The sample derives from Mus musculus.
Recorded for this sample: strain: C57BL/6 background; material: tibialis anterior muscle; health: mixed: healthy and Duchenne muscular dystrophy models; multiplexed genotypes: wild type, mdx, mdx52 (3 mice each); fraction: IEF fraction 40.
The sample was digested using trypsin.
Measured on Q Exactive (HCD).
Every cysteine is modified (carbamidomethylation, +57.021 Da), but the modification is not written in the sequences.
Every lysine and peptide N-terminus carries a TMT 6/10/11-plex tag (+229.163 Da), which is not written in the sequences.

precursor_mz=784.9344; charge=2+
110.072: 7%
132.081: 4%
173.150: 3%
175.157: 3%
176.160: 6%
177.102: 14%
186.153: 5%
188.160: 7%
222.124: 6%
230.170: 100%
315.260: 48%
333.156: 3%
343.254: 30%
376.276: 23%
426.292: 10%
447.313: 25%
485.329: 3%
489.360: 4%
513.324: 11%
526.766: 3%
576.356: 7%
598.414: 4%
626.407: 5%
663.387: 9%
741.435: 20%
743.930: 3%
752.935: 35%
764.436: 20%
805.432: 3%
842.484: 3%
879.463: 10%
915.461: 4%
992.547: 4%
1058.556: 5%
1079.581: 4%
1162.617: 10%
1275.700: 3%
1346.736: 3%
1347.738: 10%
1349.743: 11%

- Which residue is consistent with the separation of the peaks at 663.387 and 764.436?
  Gap 101.049: threonine (T), residue mass 101.048.

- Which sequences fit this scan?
  IM(ox)SIDTSEAK [firm]

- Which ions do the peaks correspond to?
  tag ion 230.170
a_1 315.260
b_1 343.254
y_1 376.276
b_2-64 426.292
y_2 447.313
b_3-64 513.324
y_3 576.356
b_4-64 626.407
y_4 663.387
b_5-64 741.435
precursor-64^2 752.935
y_5 764.436
b_5 805.432
b_6-64 842.484
y_6 879.463
y_7 992.547
b_8-64 1058.556
y_8 1079.581
y_9-64 1162.617

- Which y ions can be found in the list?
  y1, y2, y3, y4, y5, y6, y7 and y8.